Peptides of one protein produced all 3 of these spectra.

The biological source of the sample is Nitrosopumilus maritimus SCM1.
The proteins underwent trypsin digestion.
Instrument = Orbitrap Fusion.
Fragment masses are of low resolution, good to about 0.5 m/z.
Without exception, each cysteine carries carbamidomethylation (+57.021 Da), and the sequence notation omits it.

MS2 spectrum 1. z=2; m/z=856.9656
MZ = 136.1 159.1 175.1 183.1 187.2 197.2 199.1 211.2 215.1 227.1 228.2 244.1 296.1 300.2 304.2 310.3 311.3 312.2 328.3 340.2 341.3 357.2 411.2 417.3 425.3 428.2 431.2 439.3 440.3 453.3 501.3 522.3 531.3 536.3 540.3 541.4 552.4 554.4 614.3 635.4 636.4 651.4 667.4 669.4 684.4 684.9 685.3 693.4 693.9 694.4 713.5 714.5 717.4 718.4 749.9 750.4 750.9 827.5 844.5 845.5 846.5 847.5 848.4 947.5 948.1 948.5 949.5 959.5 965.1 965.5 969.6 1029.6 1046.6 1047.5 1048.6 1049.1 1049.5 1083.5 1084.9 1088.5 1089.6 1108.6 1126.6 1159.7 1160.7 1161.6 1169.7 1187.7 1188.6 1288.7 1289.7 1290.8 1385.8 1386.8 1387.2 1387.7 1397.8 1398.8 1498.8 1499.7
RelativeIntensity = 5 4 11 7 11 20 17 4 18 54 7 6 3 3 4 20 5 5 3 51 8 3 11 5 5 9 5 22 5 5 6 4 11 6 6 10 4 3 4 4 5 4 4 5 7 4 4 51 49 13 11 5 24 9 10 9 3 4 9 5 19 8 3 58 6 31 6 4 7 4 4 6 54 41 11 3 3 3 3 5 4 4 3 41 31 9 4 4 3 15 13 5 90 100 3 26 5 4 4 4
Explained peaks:
175.1 y1
304.2 y2
417.3 y3
531.3 y4
717.4 y5
846.5 y6
947.5 y7
1046.6 y8
1159.7 y9
1288.7 y10
1385.8 y11
693.4 y11^2
1498.8 y12
749.9 y12^2
215.1 b2
328.3 b3
425.3 b4
554.4 b5
667.4 b6
1029.6 y8-17
197.2 b2-18
310.3 b3-18
536.3 b5-18
187.2 a2
300.2 a3
159.1 immonium W
718.4 y5 iso1
847.5 y6 iso1
1047.5 y8 iso1
1160.7 y9 iso1
1289.7 y10 iso1
Interpretation: LTIPEIVTEWNIER
ID confidence: 99%
Next best: none

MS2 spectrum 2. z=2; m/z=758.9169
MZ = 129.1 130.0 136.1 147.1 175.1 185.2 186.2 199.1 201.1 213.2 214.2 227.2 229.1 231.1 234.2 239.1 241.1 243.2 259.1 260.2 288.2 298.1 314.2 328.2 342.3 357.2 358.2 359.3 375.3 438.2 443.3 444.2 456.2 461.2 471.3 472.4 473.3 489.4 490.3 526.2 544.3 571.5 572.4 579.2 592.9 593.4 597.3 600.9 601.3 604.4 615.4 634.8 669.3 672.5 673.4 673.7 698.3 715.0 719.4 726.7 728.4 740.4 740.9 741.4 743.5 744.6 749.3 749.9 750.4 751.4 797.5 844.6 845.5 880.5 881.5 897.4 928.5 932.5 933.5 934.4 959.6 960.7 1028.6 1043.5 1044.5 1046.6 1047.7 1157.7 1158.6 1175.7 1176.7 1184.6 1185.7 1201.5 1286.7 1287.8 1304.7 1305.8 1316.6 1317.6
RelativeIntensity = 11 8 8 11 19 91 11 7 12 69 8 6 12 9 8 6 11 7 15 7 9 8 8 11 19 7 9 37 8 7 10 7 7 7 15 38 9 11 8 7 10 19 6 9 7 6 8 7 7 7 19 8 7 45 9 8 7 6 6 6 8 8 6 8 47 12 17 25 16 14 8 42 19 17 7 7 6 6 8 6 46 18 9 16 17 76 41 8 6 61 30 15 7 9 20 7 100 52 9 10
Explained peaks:
175.1 y1
288.2 y2
359.3 y3
472.4 y4
571.5 y5
672.5 y6
743.5 y7
844.6 y8
959.6 y9
1046.6 y10
1175.7 y11
1304.7 y12
213.2 b2
342.3 b3
471.3 b4
1028.6 y10-18
1157.7 y11-18
1286.7 y12-18
928.5 b9-18
185.2 a2
314.2 a3
443.3 a4
749.9 p-18^2
473.3 y4 iso1
572.4 y5 iso1
744.6 y7 iso1
960.7 y9 iso1
1047.7 y10 iso1
1176.7 y11 iso1
1305.8 y12 iso1
Interpretation: LVEESDTATVIAIR
ID confidence: 99%
Next best: none

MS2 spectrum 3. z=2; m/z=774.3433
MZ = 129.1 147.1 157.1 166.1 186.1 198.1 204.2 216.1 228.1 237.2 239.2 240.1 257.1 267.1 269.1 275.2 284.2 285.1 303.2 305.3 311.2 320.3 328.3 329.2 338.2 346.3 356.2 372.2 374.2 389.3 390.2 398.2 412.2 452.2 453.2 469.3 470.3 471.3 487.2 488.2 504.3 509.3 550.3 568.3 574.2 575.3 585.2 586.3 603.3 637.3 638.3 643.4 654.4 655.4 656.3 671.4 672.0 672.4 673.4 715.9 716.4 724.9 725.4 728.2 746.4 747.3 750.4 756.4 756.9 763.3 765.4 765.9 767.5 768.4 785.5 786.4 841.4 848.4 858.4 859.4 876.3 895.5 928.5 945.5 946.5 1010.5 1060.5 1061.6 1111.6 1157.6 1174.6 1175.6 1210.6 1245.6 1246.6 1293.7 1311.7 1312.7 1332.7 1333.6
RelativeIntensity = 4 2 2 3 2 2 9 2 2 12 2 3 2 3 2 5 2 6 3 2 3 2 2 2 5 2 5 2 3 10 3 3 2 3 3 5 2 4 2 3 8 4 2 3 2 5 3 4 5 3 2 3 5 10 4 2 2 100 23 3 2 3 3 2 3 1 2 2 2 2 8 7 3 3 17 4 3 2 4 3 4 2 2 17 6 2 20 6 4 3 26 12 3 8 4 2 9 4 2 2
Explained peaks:
147.1 y1
204.2 y2
389.3 y4
504.3 y5
672.4 y7
785.5 y8
945.5 y9
1060.5 y10
1174.6 y11
303.2 b4
374.2 b5
488.2 b6
603.3 b7
763.3 b8
876.3 b9
186.1 y2-18
654.4 y7-18
655.4 y7-17
767.5 y8-18
768.4 y8-17
928.5 y9-17
1157.6 y11-17
198.1 b3-18
285.1 b4-18
356.2 b5-18
471.3 b6-17
585.2 b7-18
586.3 b7-17
746.4 b8-17
858.4 b9-18
765.4 p-18^2
390.2 y4 iso1
656.3 y7-17 iso1
673.4 y7 iso1
747.3 b8-17 iso1
786.4 y8 iso1
946.5 y9 iso1
1061.6 y10 iso1
1175.6 y11 iso1
Interpretation: AGSSANDCLPADNAGK
ID confidence: 99%
Next best: none

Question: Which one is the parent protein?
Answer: Multifunctional fusion protein (rpo1C, A9A460).

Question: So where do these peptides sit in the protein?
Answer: LTIPEIVTEWNIER (350-363), AGSSANDCLPADNAGK (708-723), LVEESDTATVIAIR (1077-1090).

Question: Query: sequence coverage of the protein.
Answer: 44 of 1263 residues covered (3%).